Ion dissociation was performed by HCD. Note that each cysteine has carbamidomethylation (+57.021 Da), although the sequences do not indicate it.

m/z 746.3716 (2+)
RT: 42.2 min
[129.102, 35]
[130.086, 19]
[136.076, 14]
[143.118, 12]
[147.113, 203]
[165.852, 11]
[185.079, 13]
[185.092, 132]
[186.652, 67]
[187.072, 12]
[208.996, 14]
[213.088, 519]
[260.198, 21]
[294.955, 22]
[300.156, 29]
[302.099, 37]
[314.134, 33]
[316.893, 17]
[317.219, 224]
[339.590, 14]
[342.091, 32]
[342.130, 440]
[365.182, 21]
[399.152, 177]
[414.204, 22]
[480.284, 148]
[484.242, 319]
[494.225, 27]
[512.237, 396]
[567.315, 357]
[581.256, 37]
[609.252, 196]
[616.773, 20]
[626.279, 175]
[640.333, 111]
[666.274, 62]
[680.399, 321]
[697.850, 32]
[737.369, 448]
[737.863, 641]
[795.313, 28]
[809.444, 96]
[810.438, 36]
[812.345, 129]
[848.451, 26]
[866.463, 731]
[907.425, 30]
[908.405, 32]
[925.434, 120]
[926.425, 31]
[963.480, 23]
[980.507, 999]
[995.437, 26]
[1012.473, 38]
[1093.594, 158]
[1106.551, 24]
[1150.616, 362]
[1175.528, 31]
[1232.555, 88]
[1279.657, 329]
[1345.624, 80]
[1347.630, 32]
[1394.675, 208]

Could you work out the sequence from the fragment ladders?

A precursor at m/z 746.3716 with charge 2+ means a neutral mass of 1490.729 Da.

y ions in order from the C-terminus, measured from water plus a proton (19.018):
y1 147.113: +128.095 = K
y2 260.198: +113.085 = L/I
y3 317.219: +57.021 = G
y4 480.284: +163.065 = Y
y5 567.315: +87.031 = S
y6 680.399: +113.084 = L/I
y7 809.444: +129.045 = E
y8 866.463: +57.019 = G
y9 980.507: +114.044 = N
y10 1093.594: +113.087 = L/I
y11 1150.616: +57.022 = G
y12 1279.657: +129.041 = E
y13 1394.675: +115.018 = D
Taking the last y ion from MH+ leaves 97.06 = P

Take a proton (1.007) as the start and read the b series from the N-terminus:
b2 213.088: +212.081 = a gap that may be D + P (this step gives no order)
b3 342.130: +129.042 = E
b4 399.152: +57.022 = G
b5 512.237: +113.085 = L/I
b6 626.279: +114.042 = N
b? 812.345: +186.066 = a gap that may be W, or A + D, or E + G (this step gives no order)
b? 925.434: +113.089 = L/I
b? 1175.528: +250.094 = a gap that may be S + Y (this step gives no order)
b? 1232.555: +57.027 = G
b? 1345.624: +113.069 = L/I
Step from the last b ion to MH+ less water: 128.10 = K

The matching sequence is PDEGLNGEISYGIK, which has a calculated mass of 1490.725 Da. The mass differences alone cannot distinguish L from I.

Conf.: almost certain
Annotated peaks: 129.102 = y1-18, 130.086 = y1-17, 136.076 = immonium Y, 147.113 = y1, 185.092 = a2, 187.072 = internal EG, 213.088 = b2, 260.198 = y2, 300.156 = internal EGL, 302.099 = internal DEG, 314.134 = a3, 317.219 = y3, 342.130 = b3, 399.152 = b4, 480.284 = y4, 484.242 = a5, 494.225 = b5-18, 512.237 = b5, 567.315 = y5, 609.252 = b6-17, 626.279 = b6, 640.333 = y12^2+, 666.274 = b7-17, 680.399 = y6, 697.850 = y13^2+, 737.369 = parent-18^2+, 737.863 = parent-17^2+, 795.313 = b8-17, 809.444 = y7, 812.345 = b8, 848.451 = y8-18, 866.463 = y8, 907.425 = b9-18, 908.405 = b9-17, 925.434 = b9, 963.480 = y9-17, 980.507 = y9, 995.437 = b10-17, 1093.594 = y10, 1150.616 = y11, 1175.528 = b11, 1232.555 = b12, 1279.657 = y12, 1345.624 = b13, 1394.675 = y13